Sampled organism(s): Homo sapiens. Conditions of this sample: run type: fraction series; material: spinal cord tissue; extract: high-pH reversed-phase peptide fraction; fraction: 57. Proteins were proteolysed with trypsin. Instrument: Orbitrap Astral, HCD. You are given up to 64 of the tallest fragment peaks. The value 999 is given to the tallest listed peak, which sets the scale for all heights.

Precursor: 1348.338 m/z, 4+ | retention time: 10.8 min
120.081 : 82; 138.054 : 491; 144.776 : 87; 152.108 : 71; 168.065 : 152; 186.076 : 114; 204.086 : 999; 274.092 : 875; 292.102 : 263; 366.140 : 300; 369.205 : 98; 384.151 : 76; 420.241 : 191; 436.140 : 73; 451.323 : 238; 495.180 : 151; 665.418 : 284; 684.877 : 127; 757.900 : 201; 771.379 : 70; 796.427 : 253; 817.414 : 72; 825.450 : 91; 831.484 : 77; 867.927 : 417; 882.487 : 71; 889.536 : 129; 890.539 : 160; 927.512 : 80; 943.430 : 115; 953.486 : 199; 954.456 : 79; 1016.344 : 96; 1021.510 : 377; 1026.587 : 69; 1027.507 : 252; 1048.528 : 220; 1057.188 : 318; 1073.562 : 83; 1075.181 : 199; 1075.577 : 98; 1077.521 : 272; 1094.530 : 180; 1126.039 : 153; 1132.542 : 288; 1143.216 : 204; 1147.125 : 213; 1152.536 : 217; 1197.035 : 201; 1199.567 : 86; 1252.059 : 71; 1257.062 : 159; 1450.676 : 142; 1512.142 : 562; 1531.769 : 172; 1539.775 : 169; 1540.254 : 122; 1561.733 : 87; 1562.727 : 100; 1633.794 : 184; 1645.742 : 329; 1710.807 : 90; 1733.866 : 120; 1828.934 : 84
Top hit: [TMTpro]-DGSIVIHNLDYSDN[Glycan:HexNAc3Hex6Fuc1NeuAc2]GTFTC[Carbamidomethyl]DVK[TMTpro] with an M+2 precursor
Est. probability: 0.90
Molecular formula: C209[13C]14H353N35[15N]4O110S; Calculated monoisotopic mass: 5387.3299 Da; Cleavages seen: 9 of 21; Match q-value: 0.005; Protein: Myelin protein P0 (MPZ, P25189); Order not fixed by the main ion series: G2-I6, N8-D10, Y11-D13, N14-T16, F17-T18, D20-V21
Fragment annotation: 120.081: Imm-F, 138.054: oxonium HexNAc fragment, 168.065: oxonium HexNAc-2H2O, 186.076: oxonium HexNAc-H2O, 204.086: oxonium HexNAc, 274.092: oxonium NeuAc-H2O, 292.102: oxonium NeuAc, 366.140: oxonium HexHexNAc, 420.241: b1, 451.323: y1, 665.418: y3, 684.877: b10++, 757.900: b11-NH3++, 825.450: y4, 889.536: b6, 890.539: b6 isotope, 1026.587: b7, 1073.562: y6, 1094.530: Y1+++, 1143.216: Y1+Fuc+++, 1539.775: Y0++, 1710.807: y12, 1733.866: b13